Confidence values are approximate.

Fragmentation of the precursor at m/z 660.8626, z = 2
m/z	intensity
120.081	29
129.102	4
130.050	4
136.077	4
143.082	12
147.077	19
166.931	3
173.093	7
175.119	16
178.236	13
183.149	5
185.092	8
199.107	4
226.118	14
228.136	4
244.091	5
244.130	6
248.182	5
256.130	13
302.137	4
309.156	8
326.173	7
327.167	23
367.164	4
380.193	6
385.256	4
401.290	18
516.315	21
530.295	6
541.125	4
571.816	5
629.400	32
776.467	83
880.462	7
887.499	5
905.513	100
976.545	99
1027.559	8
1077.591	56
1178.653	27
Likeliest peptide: AATTAEFIDLLR
Probability correct: 99%
Modified residues: none
Formula: C59H97N15O19
Mass error: +1.6 ppm
Bonds covered: 9 of 11
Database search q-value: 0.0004
Measured neutral mass: 1319.711 Da
Identified fragments: 175.119 [y1]; 401.290 [y3]; 516.315 [y4]; 629.400 [y5]; 776.467 [y6]; 905.513 [y7]; 976.545 [y8]; 1077.591 [y9]; 1178.653 [y10]; 143.082 [b2]; 244.130 [b3]; 887.499 [y7-H2O]; 530.295 [y9-H2O^2]; 226.118 [b3-H2O]; 327.167 [b4-H2O]; 173.093 [int. AT]; 302.137 [int. TAE]; 120.081 [immonium F]

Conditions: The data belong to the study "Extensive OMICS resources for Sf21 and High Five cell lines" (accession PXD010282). Species in the dataset: Spodoptera frugiperda and Trichoplusia ni. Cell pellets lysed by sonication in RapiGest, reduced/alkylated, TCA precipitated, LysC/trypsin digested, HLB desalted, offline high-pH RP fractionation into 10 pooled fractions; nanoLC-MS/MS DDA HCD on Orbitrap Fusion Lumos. Experimental condition: strain: High Five; material: cells; extract: tryptic peptides, high pH reversed-phase prefractionated; method: MaxQuant Andromeda peak list, HCD FTMS. Proteolysis was carried out with trypsin. Multiply charged fragments may be listed at their singly charged m/z, since the data were charge-deconvoluted.